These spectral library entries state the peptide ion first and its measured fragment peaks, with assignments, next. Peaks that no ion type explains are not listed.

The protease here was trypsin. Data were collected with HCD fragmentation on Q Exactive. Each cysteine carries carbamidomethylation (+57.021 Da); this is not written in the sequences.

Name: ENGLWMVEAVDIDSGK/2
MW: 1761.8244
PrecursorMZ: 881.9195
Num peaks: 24
129.102 26 y1-H2O
159.091 100 imm(W)
226.083 67 b2-H2O
244.092 22 b2
283.102 84 b3-H2O
291.166 64 y3
301.113 92 b3
318.126 26 int(WM)
357.193 18 int(GLW)
386.202 34 a4
396.187 43 b4-H2O
406.192 73 y4
414.197 18 b4
519.276 57 y5
582.263 79 b5-H2O
583.257 36 b5-NH3
600.275 22 b5
634.304 78 y6
733.365 48 y7
804.411 61 y8
933.456 100 y9
1032.525 93 y10
1163.568 100 y11
1349.630 56 y12
Match confidence: 99%

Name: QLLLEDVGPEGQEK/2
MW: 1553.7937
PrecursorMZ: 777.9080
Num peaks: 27
129.103 14 y1-H2O
147.113 10 y1
199.181 14 int(LL-CO)
214.154 82 a2
224.139 27 b2-H2O
225.123 10 b2-NH3
227.175 19 int(LL)
242.149 72 b2
243.134 12 int(LE)
258.145 14 y2-H2O
284.124 9 int(GPE)
337.223 22 b3-H2O
338.206 38 b3-NH3
355.233 60 b3
358.163 19 int(LED)
451.292 16 b4-NH3
461.237 42 y4
687.329 45 y6
694.370 20 b6-H2O
744.351 100 y7
768.897 29 parent-H2O²⁺
843.418 48 y8
958.446 50 y9
1069.474 11 y10-H2O
1087.488 62 y10
1200.570 42 y11
1313.651 29 y12
Match confidence: 99%